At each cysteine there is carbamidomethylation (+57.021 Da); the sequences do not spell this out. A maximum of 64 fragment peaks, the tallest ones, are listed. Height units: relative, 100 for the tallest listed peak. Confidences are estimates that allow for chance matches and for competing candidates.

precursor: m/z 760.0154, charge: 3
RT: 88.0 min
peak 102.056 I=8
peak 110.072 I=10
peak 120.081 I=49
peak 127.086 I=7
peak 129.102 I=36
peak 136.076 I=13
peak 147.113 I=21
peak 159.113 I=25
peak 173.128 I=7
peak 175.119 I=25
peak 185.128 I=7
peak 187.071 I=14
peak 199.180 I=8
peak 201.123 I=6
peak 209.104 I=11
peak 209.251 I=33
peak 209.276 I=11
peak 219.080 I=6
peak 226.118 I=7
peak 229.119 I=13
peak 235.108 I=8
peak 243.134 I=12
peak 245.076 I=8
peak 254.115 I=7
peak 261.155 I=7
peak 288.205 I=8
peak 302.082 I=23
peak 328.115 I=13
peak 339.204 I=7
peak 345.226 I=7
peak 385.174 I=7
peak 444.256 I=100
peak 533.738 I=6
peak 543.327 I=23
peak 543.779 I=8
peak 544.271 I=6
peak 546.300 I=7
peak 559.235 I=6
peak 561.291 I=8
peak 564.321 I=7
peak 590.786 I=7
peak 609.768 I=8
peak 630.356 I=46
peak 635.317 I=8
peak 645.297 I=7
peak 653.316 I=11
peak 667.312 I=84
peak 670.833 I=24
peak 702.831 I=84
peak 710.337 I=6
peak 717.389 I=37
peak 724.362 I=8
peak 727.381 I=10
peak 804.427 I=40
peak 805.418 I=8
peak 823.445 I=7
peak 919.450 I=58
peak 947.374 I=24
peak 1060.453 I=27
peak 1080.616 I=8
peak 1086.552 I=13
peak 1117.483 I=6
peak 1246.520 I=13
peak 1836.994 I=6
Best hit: DMM(+15.99)DKYFIGEIDSSSVPATR - 70%; DM(+15.99)MDKYFIGEIDSSSVPATR - 30%
Protein match: Cytochrome b5 isoform E (CYTB5-E, Q42342)
Position in protein: 70-89
Assigned peaks (first sequence): E immonium 102.056, F immonium 120.081, Y immonium 136.076, y1 175.119, int. GE 187.071, int. ID-CO 201.123, a2 219.080, int. ID 229.119, int. EI 243.134, y4 444.256, y5 543.327, b9++ 559.235, y6 630.356, y7 717.389, y8 804.427, y9 919.450, b7 947.374, b8 1060.453, b9 1117.483, b10 1246.520

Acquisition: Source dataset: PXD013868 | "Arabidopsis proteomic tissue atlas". Species: Arabidopsis thaliana. Recorded for this sample: strain: Columbia-0; genotype: wild type. The proteins had been digested by trypsin. Instrument used: Q Exactive HF. Fragmentation used: HCD.